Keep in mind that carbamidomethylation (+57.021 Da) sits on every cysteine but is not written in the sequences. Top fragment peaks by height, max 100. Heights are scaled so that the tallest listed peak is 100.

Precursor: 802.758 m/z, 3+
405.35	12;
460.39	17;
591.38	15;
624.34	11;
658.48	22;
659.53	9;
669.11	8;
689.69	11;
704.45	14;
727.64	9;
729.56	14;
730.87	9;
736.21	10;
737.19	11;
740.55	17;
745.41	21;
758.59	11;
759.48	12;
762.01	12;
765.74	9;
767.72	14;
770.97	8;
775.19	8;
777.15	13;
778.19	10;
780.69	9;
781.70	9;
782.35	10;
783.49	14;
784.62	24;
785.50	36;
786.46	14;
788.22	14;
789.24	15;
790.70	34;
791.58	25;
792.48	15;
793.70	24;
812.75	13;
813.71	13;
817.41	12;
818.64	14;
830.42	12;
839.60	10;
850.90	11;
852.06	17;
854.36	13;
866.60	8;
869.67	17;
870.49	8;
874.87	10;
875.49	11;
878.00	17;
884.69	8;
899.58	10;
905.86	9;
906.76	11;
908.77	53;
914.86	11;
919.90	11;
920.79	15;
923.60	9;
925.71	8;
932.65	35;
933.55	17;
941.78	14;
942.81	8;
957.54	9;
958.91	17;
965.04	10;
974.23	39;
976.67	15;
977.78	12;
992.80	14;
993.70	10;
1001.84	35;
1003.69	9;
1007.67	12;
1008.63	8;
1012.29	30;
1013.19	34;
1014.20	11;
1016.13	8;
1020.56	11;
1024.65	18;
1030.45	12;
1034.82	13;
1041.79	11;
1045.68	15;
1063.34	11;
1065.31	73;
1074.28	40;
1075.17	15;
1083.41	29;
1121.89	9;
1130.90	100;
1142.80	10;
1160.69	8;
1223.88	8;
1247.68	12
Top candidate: IQYPGVATSIESDINNLMTVLK
Probability correct: 99%
Could also be: none
Formula: C106H176N26O35S; Theoretical neutral mass: 2405.2512 Da; Explained intensity: 40%; Cleavages seen: 16 of 21; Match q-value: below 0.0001; Precursor neutral mass: 2405.252 Da
What each peak is: y4+ at 460.39 | y5+ at 591.38 | y6+ at 704.45 | y7+ at 818.64 | y8+ at 932.65 | y9+ at 1045.68 | y10+ at 1160.69 | y11+ at 1247.68 | y14++ at 789.24 | y15++ at 839.60 | y19++ at 1001.84 | y20++ at 1083.41 | b3+ at 405.35 | b6+ at 658.48 | b7+ at 729.56 | b16++ at 852.06 | b17++ at 908.77 | b18++ at 974.23 | b19++ at 1024.65 | b20++ at 1074.28 | b21++ at 1130.90 | b20-H2O++ at 1065.31 | b9-H2O+ or b17-H2O++ at 899.58 | b6+ 13C at 659.53 | y8+ 13C at 933.55

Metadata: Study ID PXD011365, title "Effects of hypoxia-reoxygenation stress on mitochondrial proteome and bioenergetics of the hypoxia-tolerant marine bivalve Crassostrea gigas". The origin of the sample is Magallana gigas. Sample conditions: material: gill mitochondria; extract: phosphoprotein-enriched mitochondrial proteins. The digest was prepared with trypsin. Fragment masses are of low resolution, good to about 0.5 m/z.